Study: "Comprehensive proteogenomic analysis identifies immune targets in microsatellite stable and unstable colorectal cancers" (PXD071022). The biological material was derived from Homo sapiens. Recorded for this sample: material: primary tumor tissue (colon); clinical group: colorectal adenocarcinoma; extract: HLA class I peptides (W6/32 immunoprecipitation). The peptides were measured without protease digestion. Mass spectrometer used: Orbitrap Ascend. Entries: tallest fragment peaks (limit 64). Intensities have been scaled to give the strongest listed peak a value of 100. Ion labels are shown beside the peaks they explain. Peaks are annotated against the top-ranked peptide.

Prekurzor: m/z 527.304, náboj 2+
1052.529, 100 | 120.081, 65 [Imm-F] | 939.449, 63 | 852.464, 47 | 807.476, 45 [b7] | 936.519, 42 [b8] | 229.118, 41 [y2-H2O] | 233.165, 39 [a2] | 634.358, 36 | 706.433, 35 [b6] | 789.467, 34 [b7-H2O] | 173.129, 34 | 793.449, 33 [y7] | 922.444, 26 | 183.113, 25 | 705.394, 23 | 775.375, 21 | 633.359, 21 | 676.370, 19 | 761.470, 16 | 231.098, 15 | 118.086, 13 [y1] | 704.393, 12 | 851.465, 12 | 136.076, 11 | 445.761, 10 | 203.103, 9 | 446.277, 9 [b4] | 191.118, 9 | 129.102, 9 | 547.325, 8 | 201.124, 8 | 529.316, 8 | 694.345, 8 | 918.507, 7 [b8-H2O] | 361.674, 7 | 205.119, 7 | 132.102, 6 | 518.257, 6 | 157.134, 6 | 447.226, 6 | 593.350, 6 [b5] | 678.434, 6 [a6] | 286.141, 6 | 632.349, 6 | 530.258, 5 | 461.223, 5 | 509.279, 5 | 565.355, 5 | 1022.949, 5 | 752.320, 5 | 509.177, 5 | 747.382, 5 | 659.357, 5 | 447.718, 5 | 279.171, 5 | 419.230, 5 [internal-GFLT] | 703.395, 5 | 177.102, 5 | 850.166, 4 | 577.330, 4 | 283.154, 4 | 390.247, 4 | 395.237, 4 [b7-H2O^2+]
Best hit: FLKGFLTEV [almost certain]
Mods: none | Intensity explained: 36% | Backbone bonds with an ion: 6 of 8 | Measured neutral mass: 1052.593 Da | Residues the ladder does not order: F1-L2, K3-G4